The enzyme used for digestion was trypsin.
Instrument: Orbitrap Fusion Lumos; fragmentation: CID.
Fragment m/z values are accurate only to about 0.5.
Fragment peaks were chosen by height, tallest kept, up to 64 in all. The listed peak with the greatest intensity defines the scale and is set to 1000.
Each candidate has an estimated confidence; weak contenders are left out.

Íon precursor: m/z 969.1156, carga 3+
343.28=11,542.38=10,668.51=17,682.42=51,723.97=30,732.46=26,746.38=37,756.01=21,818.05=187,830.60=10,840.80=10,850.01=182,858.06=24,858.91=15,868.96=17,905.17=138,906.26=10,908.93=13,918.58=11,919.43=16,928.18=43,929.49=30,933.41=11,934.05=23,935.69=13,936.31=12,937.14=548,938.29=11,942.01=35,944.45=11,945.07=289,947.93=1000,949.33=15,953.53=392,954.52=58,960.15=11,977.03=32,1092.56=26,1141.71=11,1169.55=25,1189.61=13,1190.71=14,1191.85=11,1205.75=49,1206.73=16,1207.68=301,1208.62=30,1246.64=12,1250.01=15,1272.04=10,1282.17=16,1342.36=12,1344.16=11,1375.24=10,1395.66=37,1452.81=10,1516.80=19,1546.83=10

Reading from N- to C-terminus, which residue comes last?
Arginine [R].

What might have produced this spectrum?
[TMT6plex]-LAQC[Carbamidomethyl]QVYDM[Oxidation]RPETDPQSMFGMR (near certain)

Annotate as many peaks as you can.
756.01  b_10²⁺
850.01  y_14²⁺
929.49  b_6
953.53  y_8
954.52  y_8 M+1
977.03  b_14²⁺
1092.56  b_7
1169.55  y_10
1207.68  b_8
1208.62  b_8 M+1
1395.66  y_12